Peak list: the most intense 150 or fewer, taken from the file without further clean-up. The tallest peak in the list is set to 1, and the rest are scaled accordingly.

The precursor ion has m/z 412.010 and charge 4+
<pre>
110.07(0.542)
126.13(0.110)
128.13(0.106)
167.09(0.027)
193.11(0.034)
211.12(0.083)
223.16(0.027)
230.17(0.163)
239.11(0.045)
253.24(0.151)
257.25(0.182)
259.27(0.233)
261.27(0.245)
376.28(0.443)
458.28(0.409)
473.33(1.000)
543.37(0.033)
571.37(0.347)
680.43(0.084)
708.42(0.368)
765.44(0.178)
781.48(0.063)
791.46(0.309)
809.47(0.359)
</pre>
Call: [+229.1629]-IDLHTHILPK[+229.1629] [almost certain]
Elemental formula: C71[13C]8H131N17[15N]2O18 | Theoretical neutral mass: 1644.0129 Da | Bond coverage: 6 of 9 | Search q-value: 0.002 | Protein: 2-amino-3-carboxymuconate-6-semialdehyde decarboxylase (MGAL_10B011172, A0A8B6CKV7) | Taxon: Mytilus galloprovincialis | Measured neutral mass: 1644.011 Da
Fragment annotation: y1 at 376.28, y2 at 473.33, b2 at 458.28, b3 at 571.37, b4 at 708.42, b5 at 809.47, b5-H2O at 791.46, a3 at 543.37, a4 at 680.43, a5 at 781.48, internal HT-CO at 211.12, internal HT at 239.11, H immonium at 110.07, tag ion at 230.17, reporter ion at 126.13, reporter ion at 128.13

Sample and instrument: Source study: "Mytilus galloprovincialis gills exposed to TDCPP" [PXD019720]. This one is from Mytilus galloprovincialis. Sample details: run type: fraction series; material: gills; mixed conditions: control, solvent control (acetone) and TDCPP 10 µg/L at 7 and 28 days; extract: high pH reversed-phase peptide fraction; fraction: fraction 7. The sample was digested using trypsin. The mass spectrometer was LTQ Orbitrap Elite.